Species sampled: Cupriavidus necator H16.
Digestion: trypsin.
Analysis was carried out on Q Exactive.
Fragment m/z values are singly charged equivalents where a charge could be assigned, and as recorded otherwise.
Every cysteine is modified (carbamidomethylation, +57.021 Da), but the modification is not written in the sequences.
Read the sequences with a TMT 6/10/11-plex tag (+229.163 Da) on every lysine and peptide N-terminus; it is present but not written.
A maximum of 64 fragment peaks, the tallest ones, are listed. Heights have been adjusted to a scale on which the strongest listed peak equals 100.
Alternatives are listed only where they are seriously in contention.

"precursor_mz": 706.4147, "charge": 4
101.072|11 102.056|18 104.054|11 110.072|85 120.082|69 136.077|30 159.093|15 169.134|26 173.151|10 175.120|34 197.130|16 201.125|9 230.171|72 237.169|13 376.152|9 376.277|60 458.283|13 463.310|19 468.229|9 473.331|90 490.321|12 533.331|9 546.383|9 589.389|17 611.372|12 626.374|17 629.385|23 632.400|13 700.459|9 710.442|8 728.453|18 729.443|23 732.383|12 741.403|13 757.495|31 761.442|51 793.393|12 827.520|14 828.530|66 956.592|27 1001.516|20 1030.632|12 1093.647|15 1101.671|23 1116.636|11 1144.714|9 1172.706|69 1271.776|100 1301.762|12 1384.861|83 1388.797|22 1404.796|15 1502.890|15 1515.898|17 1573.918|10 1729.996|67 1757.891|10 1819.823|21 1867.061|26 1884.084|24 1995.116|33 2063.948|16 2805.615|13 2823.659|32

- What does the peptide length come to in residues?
  Number of residues: 22.

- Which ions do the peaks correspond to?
  175.120 (y1), 757.495 (y7), 828.530 (y8), 956.592 (y9), 1093.647 (y10), 458.283 (b2), 1030.632 (b5), 1101.671 (b6), 1172.706 (b7), 1271.776 (b8), 1384.861 (b9), 1515.898 (b10), 1729.996 (b12), 1867.061 (b13), 1995.116 (b14), 1144.714 (a7), 201.125 (internal LS), 101.072 (immonium Q), 104.054 (immonium M), 110.072 (immonium H), 230.171 (tag ion)

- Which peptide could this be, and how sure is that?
  LDKSQAAVLMVDHQAGLLSLVR (0.99)

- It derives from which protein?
  Hydrolase (ycaC, Q0KB07), residues 8 to 29; it is shared, with other genes numbering 1.

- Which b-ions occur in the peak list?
  b2, b5, b6, b7, b8, b9, b10, b12, b13 and b14.